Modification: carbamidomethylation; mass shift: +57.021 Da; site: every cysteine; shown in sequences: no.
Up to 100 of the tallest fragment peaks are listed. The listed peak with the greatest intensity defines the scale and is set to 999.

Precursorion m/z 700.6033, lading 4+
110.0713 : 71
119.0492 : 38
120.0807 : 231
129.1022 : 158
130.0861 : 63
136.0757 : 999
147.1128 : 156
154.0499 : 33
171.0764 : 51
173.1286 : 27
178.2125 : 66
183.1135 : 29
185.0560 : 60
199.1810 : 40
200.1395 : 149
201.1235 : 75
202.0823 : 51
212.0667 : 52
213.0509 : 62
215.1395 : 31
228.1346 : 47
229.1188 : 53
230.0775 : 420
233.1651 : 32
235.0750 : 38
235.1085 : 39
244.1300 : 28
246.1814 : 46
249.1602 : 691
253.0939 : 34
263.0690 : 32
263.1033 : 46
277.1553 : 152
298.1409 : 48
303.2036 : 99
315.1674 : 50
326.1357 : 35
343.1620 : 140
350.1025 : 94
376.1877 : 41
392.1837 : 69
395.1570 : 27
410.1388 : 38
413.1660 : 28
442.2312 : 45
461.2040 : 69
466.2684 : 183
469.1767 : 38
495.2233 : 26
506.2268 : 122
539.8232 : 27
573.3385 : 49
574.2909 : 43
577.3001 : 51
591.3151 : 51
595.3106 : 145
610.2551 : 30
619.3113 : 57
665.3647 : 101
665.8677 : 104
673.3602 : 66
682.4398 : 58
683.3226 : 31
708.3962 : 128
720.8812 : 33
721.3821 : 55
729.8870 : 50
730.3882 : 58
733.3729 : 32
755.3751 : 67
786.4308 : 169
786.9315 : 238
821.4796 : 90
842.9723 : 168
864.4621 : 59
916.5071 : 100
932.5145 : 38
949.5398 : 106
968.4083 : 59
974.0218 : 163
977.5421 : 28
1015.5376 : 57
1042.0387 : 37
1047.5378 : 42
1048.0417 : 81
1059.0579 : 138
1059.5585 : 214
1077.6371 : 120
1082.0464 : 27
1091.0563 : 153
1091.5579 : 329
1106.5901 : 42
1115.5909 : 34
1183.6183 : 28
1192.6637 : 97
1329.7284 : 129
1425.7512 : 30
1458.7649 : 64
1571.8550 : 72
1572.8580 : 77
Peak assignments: imm. H = 110.07, imm. F = 120.08, y1-H2O = 129.10, y1-NH3 = 130.09, imm. Y = 136.08, y1 = 147.11, int. IS-CO = 173.13, int. IS-H2O = 183.11, int. NI-CO = 200.14, int. IS = 201.12, int. DN-CO = 202.08, int. NI = 228.13, int. ID = 229.12, int. DN = 230.08, int. SM(ox) = 235.08, int. DF-CO = 235.11, int. DK = 244.13, y2 = 246.18, a2 = 249.16, int. HD = 253.09, int. M(ox)D = 263.07, int. DF = 263.10, b2 = 277.16, y3 = 303.20, int. NIS = 315.17, int. IDN = 343.16, int. SM(ox)D = 350.10, int. DFI = 376.19, b3 = 392.18, int. M(ox)DF = 410.14, y4 = 466.27, int. LEHD = 495.22, b4 = 506.23, y5-H2O = 577.30, a5 = 591.32, y5 = 595.31, b5 = 619.31, y11^2+ = 665.36, y11^2+ isotope = 665.87, y6 = 708.40, y12-H2O^2+ = 720.88, y12-H2O^2+ isotope = 721.38, y12^2+ = 729.89, y12^2+ isotope = 730.39, y13^2+ = 786.43, y13^2+ isotope = 786.93, y7 = 821.48, y14^2+ = 842.97, y15^2+ = 916.51, y8-NH3 = 932.51, y8 = 949.54, b8 = 968.41, y16^2+ = 974.02, y17-CH4SO^2+ = 1015.54, y17^2+ = 1047.54, y17^2+ isotope = 1048.04, y18-CH4SO^2+ = 1059.06, y18-CH4SO^2+ isotope = 1059.56, y9 = 1077.64, y18-H2O^2+ = 1082.05, y18^2+ = 1091.06, y18^2+ isotope = 1091.56, y10 = 1192.66, y11 = 1329.73, y12 = 1458.76, y13 = 1571.86, y13 isotope = 1572.86
Best match: YIDNISM(ox)DFILEHDKQLIEYGVK (very high)
PTMs: oxidation on M7 | Share of listed intensity explained: 85% | Backbone bonds with an ion: 21 of 22

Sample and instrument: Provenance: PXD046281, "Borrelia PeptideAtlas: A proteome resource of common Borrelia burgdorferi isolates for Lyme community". Sample organism: Borreliella burgdorferi. Experimental condition: run type: fraction series; strain: B31-5A4; extract: total proteome, high pH reversed-phase fractionation; fraction: fraction 5.